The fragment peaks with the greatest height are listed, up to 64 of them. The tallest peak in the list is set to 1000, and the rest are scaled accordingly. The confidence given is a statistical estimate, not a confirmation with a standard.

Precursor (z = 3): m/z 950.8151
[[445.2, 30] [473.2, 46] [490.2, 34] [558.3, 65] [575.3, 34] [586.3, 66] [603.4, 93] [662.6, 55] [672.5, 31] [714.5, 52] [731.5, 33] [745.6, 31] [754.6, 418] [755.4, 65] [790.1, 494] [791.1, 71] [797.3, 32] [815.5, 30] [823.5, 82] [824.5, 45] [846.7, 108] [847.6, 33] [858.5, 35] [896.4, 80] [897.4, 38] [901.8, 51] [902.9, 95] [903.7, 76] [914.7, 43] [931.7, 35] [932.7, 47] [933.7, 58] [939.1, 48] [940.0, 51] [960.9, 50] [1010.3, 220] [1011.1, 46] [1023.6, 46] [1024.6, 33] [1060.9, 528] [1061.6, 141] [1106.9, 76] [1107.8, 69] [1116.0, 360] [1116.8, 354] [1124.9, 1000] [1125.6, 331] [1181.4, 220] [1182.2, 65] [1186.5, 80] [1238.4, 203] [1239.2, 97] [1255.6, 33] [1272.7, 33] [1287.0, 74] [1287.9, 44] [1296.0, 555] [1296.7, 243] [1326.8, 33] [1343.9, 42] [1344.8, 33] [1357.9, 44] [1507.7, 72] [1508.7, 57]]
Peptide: FLDNIQTVDLLAPSHYAEPEYTSVK [high]
PTMs: none
Formula: C130H196N30O42
Monoisotopic mass: 2849.4123 Da
Backbone bonds with an ion: 14 of 24
Residues the ladder does not order: F1-L2, P13-H15, A17-E18, P19-K25
What each peak is:
b4-NH3+: 473.2
b4+: 490.2
b5-NH3+: 586.3
b5+: 603.4
b12++: 672.5
b6+: 731.5
y13++: 754.6
y14++: 790.1
b7-NH3+: 815.5
y7+: 823.5
y7+ isotope: 824.5
y15++: 846.7
y16++: 902.9
b8+: 931.7
y18++: 1010.3
y9+: 1023.6
y9+ isotope: 1024.6
y19++: 1060.9
y20++: 1124.9
y21++: 1181.4
y10+: 1186.5
y22++: 1238.4
b11-NH3+: 1255.6
b11+: 1272.7
y23++: 1296.0
y13+: 1507.7
y13+ isotope: 1508.7

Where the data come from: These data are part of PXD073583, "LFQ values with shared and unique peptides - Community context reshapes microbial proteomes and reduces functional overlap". Enzyme: trypsin. Fragmentation was done with CID. Low-resolution MS/MS; allow 0.5 m/z on fragment masses.